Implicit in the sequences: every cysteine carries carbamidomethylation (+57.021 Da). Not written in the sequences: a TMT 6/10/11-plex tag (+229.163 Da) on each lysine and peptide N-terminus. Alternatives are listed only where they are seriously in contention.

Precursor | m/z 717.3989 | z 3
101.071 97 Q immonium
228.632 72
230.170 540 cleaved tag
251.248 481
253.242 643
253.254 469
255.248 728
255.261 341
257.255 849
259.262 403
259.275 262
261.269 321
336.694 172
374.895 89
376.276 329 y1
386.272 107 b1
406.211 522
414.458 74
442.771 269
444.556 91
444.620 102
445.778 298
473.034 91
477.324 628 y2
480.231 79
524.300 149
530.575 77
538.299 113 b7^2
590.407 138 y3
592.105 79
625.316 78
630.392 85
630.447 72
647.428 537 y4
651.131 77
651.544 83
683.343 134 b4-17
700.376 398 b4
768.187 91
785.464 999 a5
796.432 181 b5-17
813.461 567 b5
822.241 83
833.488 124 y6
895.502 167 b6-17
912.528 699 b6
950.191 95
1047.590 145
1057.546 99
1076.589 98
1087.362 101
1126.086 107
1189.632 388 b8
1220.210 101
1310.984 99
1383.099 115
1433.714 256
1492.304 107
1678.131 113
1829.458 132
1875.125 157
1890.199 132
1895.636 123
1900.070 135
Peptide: RGPCIVYNQDAGLTK (very strong, 99%)
Formula: C88[13C]8H158N24[15N]2O27S; Theoretical neutral mass: 2149.1720 Da; Precursor mass error: +1.4 ppm; Intensity explained: 40%; Observed mass: 2149.175 Da

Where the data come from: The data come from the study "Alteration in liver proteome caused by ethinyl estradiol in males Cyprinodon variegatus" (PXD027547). The analysed material came from Cyprinodon variegatus. Experimental condition: run type: fraction series; material: liver; sex: male; TMT mix: 5 ethinyl estradiol 100 ng/L pools and 5 solvent control (DMSO) pools; time: 7 days exposure. Digestion protease: trypsin. Instrument for these spectra: LTQ Orbitrap Elite.